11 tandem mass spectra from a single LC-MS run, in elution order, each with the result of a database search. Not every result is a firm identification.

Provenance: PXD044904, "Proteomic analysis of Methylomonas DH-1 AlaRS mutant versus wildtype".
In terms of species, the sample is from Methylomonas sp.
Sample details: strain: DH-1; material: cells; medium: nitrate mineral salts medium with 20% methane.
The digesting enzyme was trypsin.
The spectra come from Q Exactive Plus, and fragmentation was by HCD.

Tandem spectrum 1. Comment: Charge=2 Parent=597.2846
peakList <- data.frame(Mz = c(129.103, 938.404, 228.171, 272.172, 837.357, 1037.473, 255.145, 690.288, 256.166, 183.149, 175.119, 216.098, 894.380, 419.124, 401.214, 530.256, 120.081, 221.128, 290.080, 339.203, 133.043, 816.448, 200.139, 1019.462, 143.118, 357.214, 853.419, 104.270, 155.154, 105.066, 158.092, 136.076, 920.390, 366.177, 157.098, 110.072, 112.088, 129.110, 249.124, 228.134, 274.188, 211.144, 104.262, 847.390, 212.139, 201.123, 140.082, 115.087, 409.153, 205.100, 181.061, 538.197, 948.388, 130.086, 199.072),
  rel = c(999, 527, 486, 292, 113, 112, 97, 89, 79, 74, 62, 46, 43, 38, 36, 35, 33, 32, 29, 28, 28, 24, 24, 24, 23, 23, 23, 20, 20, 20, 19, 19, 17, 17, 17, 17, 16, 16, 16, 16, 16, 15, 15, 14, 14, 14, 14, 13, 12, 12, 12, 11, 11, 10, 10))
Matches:
1. (cam)-VVTFC(cam)EEPR, probability 85%
2. something else, probability 15%
Mods: carbamidomethylation on the N-terminus and carbamidomethylation on C5
Precursor error: -0.0 ppm
Fragment assignments: 112.09: imm. R-NH3 | 120.08: imm. F | 129.10: a1 | 133.04: imm. C(cam) | 157.10: b1 | 158.09: y1-NH3 | 175.12: y1 | 201.12: internal VT | 221.13: internal TF-CO | 228.17: a2 | 249.12: internal TF | 255.15: y2-NH3 | 256.17: b2 | 272.17: y2 | 290.08: internal C(cam)E | 339.20: b3-H2O | 357.21: b3 | 401.21: y3 | 409.15: internal TFC(cam) | 419.12: internal C(cam)EE | 530.26: y4 | 538.20: internal TFC(cam)E | 690.29: y5 | 837.36: y6 | 920.39: y7-H2O | 938.40: y7 | 1037.47: y8

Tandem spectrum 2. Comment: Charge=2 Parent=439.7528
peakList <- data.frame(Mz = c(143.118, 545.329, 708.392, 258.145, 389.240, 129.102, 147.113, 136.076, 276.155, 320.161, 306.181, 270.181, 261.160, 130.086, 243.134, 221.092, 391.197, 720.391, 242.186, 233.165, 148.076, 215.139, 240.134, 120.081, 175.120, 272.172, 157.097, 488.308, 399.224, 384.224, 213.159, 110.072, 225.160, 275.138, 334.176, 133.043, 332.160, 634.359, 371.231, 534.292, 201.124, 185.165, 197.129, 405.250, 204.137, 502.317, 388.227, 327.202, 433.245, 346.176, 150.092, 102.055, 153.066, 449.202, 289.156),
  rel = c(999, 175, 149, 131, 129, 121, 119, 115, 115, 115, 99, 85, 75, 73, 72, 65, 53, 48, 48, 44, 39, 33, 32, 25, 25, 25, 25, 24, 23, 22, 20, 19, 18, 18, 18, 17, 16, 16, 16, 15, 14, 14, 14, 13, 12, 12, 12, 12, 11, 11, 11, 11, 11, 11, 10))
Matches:
1. (cam)-IYGVLEK, probability 90%
Mods: carbamidomethylation on the N-terminus
Precursor error: +0.1 ppm
Fragment assignments: 102.06: imm. E | 129.10: y1-H2O | 130.09: y1-NH3 | 136.08: imm. Y | 143.12: a1 | 147.11: y1 | 157.10: internal GV | 185.17: internal VL-CO | 213.16: internal VL | 215.14: internal LE-CO | 221.09: internal YG | 243.13: internal LE | 258.15: y2-H2O | 270.18: internal GVL | 276.16: y2 | 306.18: a2 | 320.16: internal YGV | 334.18: b2 | 371.23: y3-H2O | 389.24: y3 | 391.20: b3 | 399.22: internal GVLE | 433.25: internal YGVL | 488.31: y4 | 545.33: y5 | 708.39: y6

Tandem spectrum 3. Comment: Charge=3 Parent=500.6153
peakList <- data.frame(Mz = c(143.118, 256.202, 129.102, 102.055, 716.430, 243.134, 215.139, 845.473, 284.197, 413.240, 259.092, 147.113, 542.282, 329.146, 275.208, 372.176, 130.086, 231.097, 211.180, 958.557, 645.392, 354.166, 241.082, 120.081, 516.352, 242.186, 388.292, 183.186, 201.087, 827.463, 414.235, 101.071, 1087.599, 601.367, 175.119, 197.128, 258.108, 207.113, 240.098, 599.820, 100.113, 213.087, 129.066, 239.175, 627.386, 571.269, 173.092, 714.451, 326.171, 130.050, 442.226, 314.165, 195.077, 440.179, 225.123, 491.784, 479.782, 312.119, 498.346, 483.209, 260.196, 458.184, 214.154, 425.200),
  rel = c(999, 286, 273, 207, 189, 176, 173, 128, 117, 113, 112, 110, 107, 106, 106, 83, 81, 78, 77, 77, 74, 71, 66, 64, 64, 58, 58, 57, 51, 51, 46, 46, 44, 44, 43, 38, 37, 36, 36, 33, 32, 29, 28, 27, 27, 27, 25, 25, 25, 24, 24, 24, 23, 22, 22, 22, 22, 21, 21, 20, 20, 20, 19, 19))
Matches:
1. (cam)-IIEELEAEQLKK, probability 75%
2. something else, probability 25%
Fragment assignments: 101.07: imm. Q | 102.06: imm. E | 129.10: y1-H2O | 130.09: y1-NH3 | 143.12: a1 | 147.11: y1 | 173.09: internal EA-CO | 201.09: internal EA | 215.14: internal IE-CO | 225.12: internal IE-H2O | 231.10: internal EE-CO | 240.10: internal EQ-H2O | 241.08: internal EE-H2O | 242.19: internal LK | 243.13: internal IE | 256.20: a2 | 258.11: internal EQ | 259.09: internal EE | 275.21: y2 | 284.20: b2 | 329.15: internal AEQ | 354.17: internal IEE-H2O | 372.18: internal IEE | 388.29: y3 | 413.24: b3 | 414.24: y7-H2O++ | 442.23: internal AEQL | 479.78: y8++ | 516.35: y4 | 542.28: b4 | 599.82: y10-H2O++ | 627.39: y5-H2O | 645.39: y5 | 716.43: y6 | 827.46: y7-H2O | 845.47: y7 | 958.56: y8 | 1087.60: y9

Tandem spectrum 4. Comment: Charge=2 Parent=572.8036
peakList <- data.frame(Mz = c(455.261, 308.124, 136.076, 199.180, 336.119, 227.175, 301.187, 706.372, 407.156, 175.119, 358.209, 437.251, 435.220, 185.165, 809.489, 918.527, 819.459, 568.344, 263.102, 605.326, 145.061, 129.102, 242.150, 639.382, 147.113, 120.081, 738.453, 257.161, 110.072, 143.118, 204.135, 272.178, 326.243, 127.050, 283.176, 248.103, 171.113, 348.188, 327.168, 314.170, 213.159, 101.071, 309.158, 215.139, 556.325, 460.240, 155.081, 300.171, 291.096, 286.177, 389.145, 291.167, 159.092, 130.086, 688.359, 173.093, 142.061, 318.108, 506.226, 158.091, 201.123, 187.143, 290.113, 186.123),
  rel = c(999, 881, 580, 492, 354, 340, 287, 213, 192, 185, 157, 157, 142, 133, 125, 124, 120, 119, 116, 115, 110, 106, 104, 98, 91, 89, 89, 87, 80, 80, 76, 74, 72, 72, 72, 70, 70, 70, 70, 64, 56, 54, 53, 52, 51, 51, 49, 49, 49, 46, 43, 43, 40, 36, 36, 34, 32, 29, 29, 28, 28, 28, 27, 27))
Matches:
1. (cam)-DYAVALPGPGK, probability 55%
2. D(cam)YAVALPGPGK, probability 15%
3. something else, probability 30%
These differ only in where the modification sits.
Fragment assignments under the best match: 129.10: y1-H2O | 130.09: y1-NH3 | 136.08: imm. Y | 143.12: internal AV-CO | 145.06: a1 | 147.11: y1 | 155.08: internal PG | 171.11: internal AV | 186.12: y2-H2O | 204.14: y2 | 242.15: internal AVA | 283.18: y3-H2O | 301.19: y3 | 308.12: a2 | 309.16: internal PGPG | 318.11: b2-H2O | 336.12: b2 | 358.21: y4 | 389.15: b3-H2O | 407.16: b3 | 455.26: y5 | 506.23: b4 | 568.34: y6 | 639.38: y7 | 738.45: y8 | 809.49: y9

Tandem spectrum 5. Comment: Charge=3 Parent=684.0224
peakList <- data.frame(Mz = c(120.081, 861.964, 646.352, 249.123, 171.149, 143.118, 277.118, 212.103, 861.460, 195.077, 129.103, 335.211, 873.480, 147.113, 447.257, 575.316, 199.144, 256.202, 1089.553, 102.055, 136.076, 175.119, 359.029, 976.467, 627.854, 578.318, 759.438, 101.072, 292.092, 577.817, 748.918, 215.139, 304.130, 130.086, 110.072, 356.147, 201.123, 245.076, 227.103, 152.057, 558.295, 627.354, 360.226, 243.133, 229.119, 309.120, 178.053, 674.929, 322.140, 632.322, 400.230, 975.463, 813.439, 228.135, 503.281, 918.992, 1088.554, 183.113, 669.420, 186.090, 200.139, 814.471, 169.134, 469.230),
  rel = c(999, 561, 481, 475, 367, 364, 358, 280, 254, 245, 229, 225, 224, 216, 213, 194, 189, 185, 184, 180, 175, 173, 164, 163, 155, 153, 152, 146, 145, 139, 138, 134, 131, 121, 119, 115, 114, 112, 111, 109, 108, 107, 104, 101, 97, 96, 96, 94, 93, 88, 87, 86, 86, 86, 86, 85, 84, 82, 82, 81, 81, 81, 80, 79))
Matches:
1. NPN(deam)PEELVLAADDLRPQR selected as M+2, probability 75%
2. NPNPEELVLAADDLRPQR selected as M+3, probability 5%
3. something else, probability 20%
Deamidation and a 13C precursor both add about 1 Da.
Fragment assignments under the best match: 101.07: imm. Q | 102.06: imm. E | 175.12: y1 | 195.08: b2-NH3 | 212.10: b2 | 309.12: b3-H2O | 335.21: y5++ | 400.23: y3 | 577.82: y10++ | 578.32: y10++ isotope | 627.35: y11++ | 627.85: y11++ isotope | 669.42: y5 | 861.46: y15++ | 861.96: y15++ isotope

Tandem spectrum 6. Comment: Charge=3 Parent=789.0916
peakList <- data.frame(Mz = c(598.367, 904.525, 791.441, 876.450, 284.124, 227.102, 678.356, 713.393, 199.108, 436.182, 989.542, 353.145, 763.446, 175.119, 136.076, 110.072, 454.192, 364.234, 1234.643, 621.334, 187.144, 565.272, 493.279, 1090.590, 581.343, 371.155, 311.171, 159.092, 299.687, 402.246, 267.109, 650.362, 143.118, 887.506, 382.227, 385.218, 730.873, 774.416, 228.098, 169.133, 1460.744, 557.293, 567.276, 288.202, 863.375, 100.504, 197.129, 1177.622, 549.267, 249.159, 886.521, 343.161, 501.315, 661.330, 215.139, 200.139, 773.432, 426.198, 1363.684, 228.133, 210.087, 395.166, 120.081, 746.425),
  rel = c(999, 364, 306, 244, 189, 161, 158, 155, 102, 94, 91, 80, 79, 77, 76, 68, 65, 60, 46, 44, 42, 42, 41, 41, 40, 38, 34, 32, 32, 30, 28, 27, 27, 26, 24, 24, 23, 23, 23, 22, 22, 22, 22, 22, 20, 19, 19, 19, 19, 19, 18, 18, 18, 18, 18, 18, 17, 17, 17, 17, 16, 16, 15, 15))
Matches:
1. LLHEQGLIPEGSTLYDPVNIR selected as M+1, probability 99%
Mods: none
Protein match: Protein translocase subunit SecA (secA, A0A177NKW1)
Location: 287-307
Fragment assignments: 110.07: imm. H | 136.08: imm. Y | 169.13: internal PV-CO | 175.12: y1 | 187.14: internal TL-CO | 197.13: internal PV | 199.11: internal PE-CO | 200.14: internal NI-CO | 215.14: internal TL | 227.10: internal PE | 228.13: internal NI | 267.11: internal HE | 284.12: internal PEG | 288.20: y2 | 299.69: y5++ | 311.17: b5++ | 364.23: b3 | 371.16: internal PEGS | 385.22: y3-NH3 | 395.17: internal HEQ | 402.25: y3 | 426.20: internal DPVN | 493.28: b4 | 501.32: y4 | 581.34: y5-NH3 | 598.37: y5 | 621.33: b5 | 650.36: a6 | 661.33: b6-NH3 | 678.36: b6 | 713.39: y6 | 730.87: y13++ | 763.45: a7 | 773.43: b7-H2O | 774.42: b7-NH3 | 791.44: b7 | 876.45: y7 | 886.52: b8-H2O | 887.51: b8-NH3 | 904.53: b8 | 989.54: y8 | 1090.59: y9 | 1177.62: y10 | 1234.64: y11 | 1363.68: y12 | 1460.74: y13

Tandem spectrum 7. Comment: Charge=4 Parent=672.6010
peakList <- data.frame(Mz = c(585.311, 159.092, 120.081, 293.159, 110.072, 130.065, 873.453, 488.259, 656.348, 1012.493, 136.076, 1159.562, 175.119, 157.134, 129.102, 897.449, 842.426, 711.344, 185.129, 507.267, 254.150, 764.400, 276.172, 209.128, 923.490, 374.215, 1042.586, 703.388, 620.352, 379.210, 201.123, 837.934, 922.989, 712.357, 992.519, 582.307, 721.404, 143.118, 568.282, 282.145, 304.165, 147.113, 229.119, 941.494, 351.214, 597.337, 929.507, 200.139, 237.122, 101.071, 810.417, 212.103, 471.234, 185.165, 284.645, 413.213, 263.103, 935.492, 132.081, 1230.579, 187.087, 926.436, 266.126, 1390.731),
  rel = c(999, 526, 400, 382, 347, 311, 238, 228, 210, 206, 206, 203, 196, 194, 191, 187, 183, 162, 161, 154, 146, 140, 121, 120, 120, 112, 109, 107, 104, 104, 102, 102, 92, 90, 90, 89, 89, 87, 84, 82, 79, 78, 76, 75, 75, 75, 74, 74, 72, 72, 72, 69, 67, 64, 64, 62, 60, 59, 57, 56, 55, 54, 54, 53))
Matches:
1. LGAHQLTVDGIEGVHFAVWAPNAQR selected as M+1, probability 99%
Mods: none
Protein match: 1,4-alpha-glucan branching enzyme GlgB (glgB, A0AA91DFP3)
Location: 126-150
Fragment assignments: 101.07: imm. Q | 110.07: imm. H | 120.08: imm. F | 143.12: a2 | 159.09: imm. W | 175.12: y1 | 201.12: internal TV | 212.10: internal PN | 266.13: internal HQ | 284.65: y5-NH3++ | 293.16: y5++ | 351.21: a4 | 374.22: y3 | 379.21: b4 | 471.23: y4-NH3 | 488.26: y4 | 507.27: b5 | 568.28: y5-NH3 | 585.31: y5 | 620.35: b6 | 656.35: y6 | 703.39: b7-H2O | 721.40: b7 | 764.40: b15++ | 837.93: b16++ | 842.43: y7 | 873.45: b17++ | 922.99: b18++ | 923.49: b18++ isotope | 935.49: b9 | 941.49: y8 | 992.52: b10 | 1390.73: b14

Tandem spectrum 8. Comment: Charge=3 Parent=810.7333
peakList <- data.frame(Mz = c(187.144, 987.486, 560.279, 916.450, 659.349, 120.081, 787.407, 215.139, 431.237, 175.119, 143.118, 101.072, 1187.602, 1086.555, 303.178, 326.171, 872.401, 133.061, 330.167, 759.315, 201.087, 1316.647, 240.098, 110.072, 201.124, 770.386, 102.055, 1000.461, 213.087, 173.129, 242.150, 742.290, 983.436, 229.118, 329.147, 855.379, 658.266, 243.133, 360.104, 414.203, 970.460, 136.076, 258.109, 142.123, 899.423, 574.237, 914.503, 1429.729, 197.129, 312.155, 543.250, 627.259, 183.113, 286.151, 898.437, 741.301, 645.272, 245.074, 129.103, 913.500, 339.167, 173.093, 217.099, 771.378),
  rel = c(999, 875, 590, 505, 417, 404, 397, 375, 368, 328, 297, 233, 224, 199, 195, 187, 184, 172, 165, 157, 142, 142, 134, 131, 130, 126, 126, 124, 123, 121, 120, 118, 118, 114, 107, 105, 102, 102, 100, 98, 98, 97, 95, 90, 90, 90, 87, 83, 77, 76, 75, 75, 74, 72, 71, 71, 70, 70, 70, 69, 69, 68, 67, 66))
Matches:
1. TLDEDANLQLETVAEQVEQQR selected as M+1, probability 99%
Mods: none
Protein match: DNA-directed RNA polymerase subunit beta (rpoB, A0A291INM5)
Location: 1021-1041
Fragment assignments: 101.07: imm. Q | 102.06: imm. E | 173.09: internal AE-CO | 173.13: internal TV-CO | 175.12: y1 | 183.11: internal TV-H2O | 187.14: a2 | 197.13: b2-H2O | 201.09: internal AE | 201.12: internal TV | 215.14: b2 | 229.12: internal LD | 240.10: internal EQ-H2O | 242.15: internal LQ | 243.13: internal LE | 258.11: internal EQ | 286.15: y2-NH3 | 303.18: y2 | 312.16: b3-H2O | 329.15: internal AEQ | 330.17: b3 | 360.10: internal DED | 431.24: y3 | 543.25: y4-NH3 | 560.28: y4 | 574.24: b5 | 627.26: b6-H2O | 645.27: b6 | 659.35: y5 | 741.30: b7-H2O | 742.29: b7-NH3 | 759.32: b7 | 770.39: y6-NH3 | 787.41: y6 | 855.38: b8-NH3 | 872.40: b8 | 898.44: y7-H2O | 899.42: y7-NH3 | 916.45: y7 | 970.46: y8-NH3 | 983.44: b9-NH3 | 987.49: y8 | 1000.46: b9 | 1086.56: y9 | 1187.60: y10 | 1316.65: y11 | 1429.73: y12

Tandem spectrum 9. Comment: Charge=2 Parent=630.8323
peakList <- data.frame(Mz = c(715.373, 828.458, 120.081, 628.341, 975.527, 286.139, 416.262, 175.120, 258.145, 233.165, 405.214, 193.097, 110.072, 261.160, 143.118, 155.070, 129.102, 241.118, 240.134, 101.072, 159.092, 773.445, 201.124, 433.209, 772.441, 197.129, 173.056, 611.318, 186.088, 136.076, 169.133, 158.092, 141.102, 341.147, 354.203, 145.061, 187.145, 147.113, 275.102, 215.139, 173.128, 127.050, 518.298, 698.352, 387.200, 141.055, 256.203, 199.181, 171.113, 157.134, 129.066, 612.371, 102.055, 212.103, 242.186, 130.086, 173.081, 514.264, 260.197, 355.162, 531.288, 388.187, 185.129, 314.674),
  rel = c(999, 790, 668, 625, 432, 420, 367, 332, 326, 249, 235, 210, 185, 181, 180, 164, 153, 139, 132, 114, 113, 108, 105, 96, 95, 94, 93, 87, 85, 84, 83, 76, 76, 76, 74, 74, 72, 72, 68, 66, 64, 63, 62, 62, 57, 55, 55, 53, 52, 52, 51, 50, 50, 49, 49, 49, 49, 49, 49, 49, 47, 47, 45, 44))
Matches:
1. N(deam)GLFLSPDQLR, probability 98%
Mods: deamidation on N1
Precursor error: -0.8 ppm
Fragment assignments: 101.07: imm. Q | 120.08: imm. F | 143.12: internal GL-CO | 145.06: a2 | 158.09: y1-NH3 | 171.11: internal GL | 173.06: b2 | 173.13: internal LS-CO | 175.12: y1 | 201.12: internal LS | 233.17: internal LF-CO | 258.15: a3 | 261.16: internal LF | 286.14: b3 | 314.67: y5++ | 341.15: internal PDQ | 405.21: a4 | 416.26: y3 | 433.21: b4 | 514.26: y4-NH3 | 531.29: y4 | 611.32: y5-NH3 | 628.34: y5 | 698.35: y6-NH3 | 715.37: y6 | 828.46: y7 | 975.53: y8

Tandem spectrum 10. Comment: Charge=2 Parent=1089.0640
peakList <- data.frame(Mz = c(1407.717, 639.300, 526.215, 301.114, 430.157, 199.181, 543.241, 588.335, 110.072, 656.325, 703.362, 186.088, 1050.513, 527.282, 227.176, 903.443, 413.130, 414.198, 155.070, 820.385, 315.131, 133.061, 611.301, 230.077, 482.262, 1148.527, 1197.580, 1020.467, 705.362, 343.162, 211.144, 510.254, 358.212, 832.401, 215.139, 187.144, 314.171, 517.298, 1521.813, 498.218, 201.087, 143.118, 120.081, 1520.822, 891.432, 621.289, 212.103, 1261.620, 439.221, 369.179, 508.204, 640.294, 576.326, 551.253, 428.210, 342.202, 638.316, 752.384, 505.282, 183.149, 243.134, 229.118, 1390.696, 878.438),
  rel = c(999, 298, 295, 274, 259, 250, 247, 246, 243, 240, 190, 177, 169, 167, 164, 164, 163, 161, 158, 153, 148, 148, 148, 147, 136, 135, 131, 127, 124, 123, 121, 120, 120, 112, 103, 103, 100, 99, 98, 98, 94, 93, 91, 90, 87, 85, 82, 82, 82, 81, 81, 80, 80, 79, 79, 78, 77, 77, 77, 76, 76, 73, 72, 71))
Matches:
1. LLDNAEIPLFFAEDAEQLK selected as M+1, probability 99%
Mods: none
Fragment assignments: 120.08: imm. F | 183.15: internal IP-CO | 186.09: internal NA | 199.18: a2 | 201.09: internal AE | 211.14: internal IP | 215.14: internal EI-CO | 227.18: b2 | 229.12: internal LD | 230.08: internal DN | 243.13: internal EI | 301.11: internal DNA | 314.17: internal AEI | 315.13: internal NAE | 342.20: b3 | 343.16: internal LDN | 358.21: internal PLF | 414.20: internal LDNA | 430.16: internal DNAE | 439.22: b4-NH3 | 505.28: internal PLFF | 510.25: b5-NH3 | 517.30: y4 | 527.28: b5 | 588.34: y5 | 638.32: b6-H2O | 639.30: b6-NH3 | 656.33: b6 | 703.36: y6 | 705.36: internal PLFFAE | 752.38: b7-NH3 | 832.40: y7 | 903.44: y8 | 1050.51: y9 | 1197.58: y10 | 1390.70: y12-NH3 | 1407.72: y12

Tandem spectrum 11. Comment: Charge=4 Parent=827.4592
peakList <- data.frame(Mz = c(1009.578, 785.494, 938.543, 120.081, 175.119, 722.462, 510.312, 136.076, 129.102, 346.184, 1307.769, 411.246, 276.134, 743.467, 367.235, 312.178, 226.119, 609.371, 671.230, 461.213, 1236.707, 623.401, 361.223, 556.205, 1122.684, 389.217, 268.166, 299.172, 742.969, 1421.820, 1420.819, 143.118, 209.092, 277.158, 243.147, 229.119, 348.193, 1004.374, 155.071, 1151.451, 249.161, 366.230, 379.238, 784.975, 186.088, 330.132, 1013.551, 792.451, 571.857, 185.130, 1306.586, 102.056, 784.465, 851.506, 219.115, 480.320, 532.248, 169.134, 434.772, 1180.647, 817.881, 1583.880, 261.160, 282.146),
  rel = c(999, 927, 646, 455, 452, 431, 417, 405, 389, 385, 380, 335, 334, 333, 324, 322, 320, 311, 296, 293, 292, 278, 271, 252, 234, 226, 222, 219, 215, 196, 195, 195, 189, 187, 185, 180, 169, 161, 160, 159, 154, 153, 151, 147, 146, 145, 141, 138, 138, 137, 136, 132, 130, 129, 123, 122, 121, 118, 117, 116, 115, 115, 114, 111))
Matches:
1. NKPVAVIGGGNTAVEEALYLANIASEVIVVHR selected as M+3, probability 95%
Mods: none
Fragment assignments: 102.06: imm. E | 136.08: imm. Y | 175.12: y1 | 185.13: internal AL | 186.09: internal AN | 226.12: b2-NH3 | 229.12: internal VE | 243.15: b2 | 249.16: internal LY-CO | 268.17: internal PVA | 277.16: internal LY | 299.17: internal LAN | 312.18: y2 | 330.13: internal EEA | 348.19: internal ALY | 367.24: internal PVAV | 411.25: y3 | 480.32: internal PVAVI | 510.31: b5 | 609.37: b6 | 623.40: y5 | 722.46: b7 | 792.45: y14++ | 851.51: y7 | 938.54: y8 | 1009.58: y9 | 1013.55: y18++ | 1122.68: y10 | 1236.71: y11 | 1420.82: y13 | 1421.82: y13 isotope | 1583.88: y14